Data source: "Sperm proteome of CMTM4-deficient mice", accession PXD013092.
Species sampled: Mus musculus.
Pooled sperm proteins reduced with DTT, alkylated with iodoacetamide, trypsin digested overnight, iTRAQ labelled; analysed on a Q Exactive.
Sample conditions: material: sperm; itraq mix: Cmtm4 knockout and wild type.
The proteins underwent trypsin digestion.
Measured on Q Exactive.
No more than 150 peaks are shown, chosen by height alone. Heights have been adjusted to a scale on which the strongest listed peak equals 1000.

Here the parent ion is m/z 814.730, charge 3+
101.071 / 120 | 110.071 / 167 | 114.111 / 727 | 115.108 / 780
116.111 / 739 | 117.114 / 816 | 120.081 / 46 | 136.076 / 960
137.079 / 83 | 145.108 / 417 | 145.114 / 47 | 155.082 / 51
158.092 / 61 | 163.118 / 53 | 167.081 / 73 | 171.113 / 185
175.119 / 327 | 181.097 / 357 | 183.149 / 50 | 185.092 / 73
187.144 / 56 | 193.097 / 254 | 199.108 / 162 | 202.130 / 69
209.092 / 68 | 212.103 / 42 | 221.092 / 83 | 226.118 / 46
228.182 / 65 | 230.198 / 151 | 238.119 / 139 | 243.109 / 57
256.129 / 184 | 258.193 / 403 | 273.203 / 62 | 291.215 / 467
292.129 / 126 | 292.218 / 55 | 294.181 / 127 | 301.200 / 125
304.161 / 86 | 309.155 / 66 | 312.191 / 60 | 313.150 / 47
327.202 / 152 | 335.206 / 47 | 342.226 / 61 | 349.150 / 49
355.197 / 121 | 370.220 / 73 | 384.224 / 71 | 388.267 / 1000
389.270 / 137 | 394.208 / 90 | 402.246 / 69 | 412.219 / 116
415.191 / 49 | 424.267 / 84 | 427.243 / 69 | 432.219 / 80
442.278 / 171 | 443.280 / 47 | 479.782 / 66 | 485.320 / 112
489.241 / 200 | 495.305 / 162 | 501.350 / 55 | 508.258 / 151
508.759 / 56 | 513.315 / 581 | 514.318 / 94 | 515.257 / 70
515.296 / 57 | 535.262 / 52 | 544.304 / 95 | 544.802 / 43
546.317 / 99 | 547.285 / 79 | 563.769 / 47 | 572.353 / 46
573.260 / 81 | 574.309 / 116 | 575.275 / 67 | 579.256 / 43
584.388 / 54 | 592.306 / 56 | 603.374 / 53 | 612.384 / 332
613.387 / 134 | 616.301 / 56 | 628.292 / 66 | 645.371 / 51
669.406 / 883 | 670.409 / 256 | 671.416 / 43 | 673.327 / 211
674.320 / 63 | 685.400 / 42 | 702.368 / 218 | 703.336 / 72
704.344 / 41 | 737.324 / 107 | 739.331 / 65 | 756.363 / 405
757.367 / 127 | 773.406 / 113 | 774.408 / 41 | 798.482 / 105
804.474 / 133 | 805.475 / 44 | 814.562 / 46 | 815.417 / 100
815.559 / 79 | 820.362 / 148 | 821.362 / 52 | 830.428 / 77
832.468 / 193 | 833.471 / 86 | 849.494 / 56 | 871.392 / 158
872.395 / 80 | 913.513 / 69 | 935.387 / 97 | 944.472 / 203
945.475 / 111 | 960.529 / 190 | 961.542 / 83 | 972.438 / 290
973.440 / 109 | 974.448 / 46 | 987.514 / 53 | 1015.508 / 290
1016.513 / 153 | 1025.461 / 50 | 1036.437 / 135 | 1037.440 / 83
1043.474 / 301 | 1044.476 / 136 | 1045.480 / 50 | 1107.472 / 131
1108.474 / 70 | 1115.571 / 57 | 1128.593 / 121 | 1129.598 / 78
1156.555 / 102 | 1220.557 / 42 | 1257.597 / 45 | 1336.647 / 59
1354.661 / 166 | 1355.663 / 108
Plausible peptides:
#1 (+144.10)-IPSAVGYQPTLATDM(+15.99)GTM(+15.99)QER | confident, 99%
Calculated mass: 2441.1688 Da | Intensity explained: 51% | Bond coverage: 12 of 20 | Source protein: ATP synthase F(1) complex catalytic subunit beta, mitochondrial (Atp5f1b, P56480) | Position in protein: 325-345 | Organism: Mus musculus | Observed mass: 2441.168 Da | Stretches of unproven order: P2-S3, P9-M15, G16-T17
Explained peaks: {"175.119": "y1", "304.161": "y2", "432.219": "y3", "579.256": "y4", "737.324": "y6", "258.193": "b1", "442.278": "b3", "513.315": "b4", "612.384": "b5", "669.406": "b6", "832.468": "b7", "960.529": "b8", "158.092": "y1-NH3", "415.191": "y3-NH3", "515.257": "y4-CH4SO", "616.301": "y5-CH4SO", "673.327": "y6-CH4SO", "820.362": "y7-CH4SO", "935.387": "y8-CH4SO", "1036.437": "y9-CH4SO", "1107.472": "y10-CH4SO", "1220.557": "y11-CH4SO", "424.267": "b3-H2O", "495.305": "b4-H2O", "230.198": "a1", "485.320": "a4", "584.388": "a5", "804.474": "a7", "238.119": "internal PSA-H2O", "256.129": "internal PSA", "294.181": "internal PTL-H2O", "312.191": "internal PTL", "349.150": "internal GYQ", "355.197": "internal PSAV", "412.219": "internal PSAVG", "101.071": "imm. Q", "136.076": "imm. Y", "145.108": "cleaved tag", "114.111": "reporter", "115.108": "reporter", "116.111": "reporter", "117.114": "reporter", "137.079": "imm. Y+i", "443.280": "b3+i", "514.318": "b4+i", "613.387": "b5+i", "670.409": "b6+i", "671.416": "b6+2i", "805.475": "a7+i", "821.362": "y7-CH4SO+i", "833.471": "b7+i", "1037.440": "y9-CH4SO+i", "1108.474": "y10-CH4SO+i"}